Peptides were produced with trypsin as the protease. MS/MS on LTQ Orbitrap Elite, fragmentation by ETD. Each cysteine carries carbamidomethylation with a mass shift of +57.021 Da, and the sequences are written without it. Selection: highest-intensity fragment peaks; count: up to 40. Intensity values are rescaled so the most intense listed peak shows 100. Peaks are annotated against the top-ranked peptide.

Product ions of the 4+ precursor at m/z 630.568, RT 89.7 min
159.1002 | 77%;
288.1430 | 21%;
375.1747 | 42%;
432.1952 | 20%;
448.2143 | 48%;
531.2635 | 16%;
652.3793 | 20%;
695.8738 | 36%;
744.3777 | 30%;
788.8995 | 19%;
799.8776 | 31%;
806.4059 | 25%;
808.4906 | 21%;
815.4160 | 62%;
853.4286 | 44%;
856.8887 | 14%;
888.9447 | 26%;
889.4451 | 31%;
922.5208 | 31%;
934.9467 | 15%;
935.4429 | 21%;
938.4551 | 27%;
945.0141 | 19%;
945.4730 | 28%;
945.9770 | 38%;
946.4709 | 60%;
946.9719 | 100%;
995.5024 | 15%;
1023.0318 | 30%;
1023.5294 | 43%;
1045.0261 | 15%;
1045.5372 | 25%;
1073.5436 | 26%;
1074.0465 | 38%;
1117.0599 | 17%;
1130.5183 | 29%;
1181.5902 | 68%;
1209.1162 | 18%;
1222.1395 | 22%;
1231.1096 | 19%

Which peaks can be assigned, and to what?
448.21	y4+
159.10	z1+ +R
288.14	z2+ +E
375.17	z3+ +S
432.20	z4+ +G
531.26	z5+ +V
744.38	z7+ +NV
815.42	z8+ +A
1130.52	z11+ +DAE
799.88	z15++
856.89	z16++ +N
934.95	z17++ +R
652.38	c6+
808.49	c7+ +R
922.52	c8+ +N
695.87	c12++
788.90	c14++ +DA
853.43	c15++ +E
888.94	c16++ +A
945.98	c17++ +N
995.50	c18++ +V
1045.03	c19++ +V
1073.54	c20++ +G
1117.06	c21++ +S
1181.59	c22++ +E
889.45	c16++ iso1
935.44	z17++ iso1
946.47	c17++ iso1
946.97	c17++ iso2
1074.05	c20++ iso1

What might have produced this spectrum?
{"SHILSPRNEPLEDAEANVVGSER": "99%"}

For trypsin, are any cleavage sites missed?
1: after R7.